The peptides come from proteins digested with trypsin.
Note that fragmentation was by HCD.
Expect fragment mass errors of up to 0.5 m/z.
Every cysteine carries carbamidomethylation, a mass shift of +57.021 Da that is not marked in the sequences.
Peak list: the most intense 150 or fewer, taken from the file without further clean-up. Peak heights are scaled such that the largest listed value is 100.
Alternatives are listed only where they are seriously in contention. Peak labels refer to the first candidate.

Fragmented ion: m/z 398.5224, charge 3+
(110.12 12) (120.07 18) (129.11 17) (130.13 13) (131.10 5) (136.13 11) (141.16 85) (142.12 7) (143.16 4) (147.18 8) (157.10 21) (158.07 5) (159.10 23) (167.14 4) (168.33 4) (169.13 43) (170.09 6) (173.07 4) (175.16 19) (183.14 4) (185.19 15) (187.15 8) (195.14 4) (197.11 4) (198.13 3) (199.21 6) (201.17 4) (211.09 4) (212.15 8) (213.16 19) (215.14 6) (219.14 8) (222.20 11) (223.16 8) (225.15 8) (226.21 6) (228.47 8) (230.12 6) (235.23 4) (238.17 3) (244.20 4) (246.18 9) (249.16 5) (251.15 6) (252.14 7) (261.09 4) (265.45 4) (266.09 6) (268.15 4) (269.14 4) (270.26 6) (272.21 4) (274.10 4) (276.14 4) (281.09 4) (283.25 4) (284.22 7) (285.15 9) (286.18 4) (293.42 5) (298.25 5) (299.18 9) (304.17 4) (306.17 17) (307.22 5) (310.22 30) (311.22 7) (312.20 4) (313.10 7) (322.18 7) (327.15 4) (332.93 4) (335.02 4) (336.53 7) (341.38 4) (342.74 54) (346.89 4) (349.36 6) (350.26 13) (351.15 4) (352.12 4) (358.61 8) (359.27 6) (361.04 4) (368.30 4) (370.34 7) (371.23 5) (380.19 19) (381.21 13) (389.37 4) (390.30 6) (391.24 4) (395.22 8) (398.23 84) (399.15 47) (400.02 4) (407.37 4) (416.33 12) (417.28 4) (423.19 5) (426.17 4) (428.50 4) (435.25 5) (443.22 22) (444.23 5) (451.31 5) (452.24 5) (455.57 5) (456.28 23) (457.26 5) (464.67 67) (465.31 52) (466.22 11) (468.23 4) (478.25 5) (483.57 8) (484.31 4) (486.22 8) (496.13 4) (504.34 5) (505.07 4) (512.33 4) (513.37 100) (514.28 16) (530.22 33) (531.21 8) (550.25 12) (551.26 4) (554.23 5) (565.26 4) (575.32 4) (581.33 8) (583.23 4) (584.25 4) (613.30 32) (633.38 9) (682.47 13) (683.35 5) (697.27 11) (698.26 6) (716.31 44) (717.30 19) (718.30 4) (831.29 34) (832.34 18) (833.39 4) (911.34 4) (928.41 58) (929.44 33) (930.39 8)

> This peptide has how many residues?
10 residues in total.

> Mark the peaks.
y_1 (175.16); y_2 (306.17); y_3 (443.22); y_3(2+) (222.20); y_4 (530.22); y_5 (716.31); y_6 (831.29); y_6(2+) (416.33); y_7 (928.41); y_7(2+) (464.67); y_7(3+) (310.22); y_8(2+) (513.37); y_8(3+) (342.74); b_2 (169.13); b_5 (478.25); y_1-H2O (157.10); a_2 (141.16); a_3 (238.17); immonium H (110.12); immonium W (159.10); y_3 iso1 (444.23); y_4 iso1 (531.21); y_5 iso1 (717.30); y_6 iso1 (832.34); y_7 iso1 (929.44)

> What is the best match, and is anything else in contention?
- PAPPDWSHMR (0.99)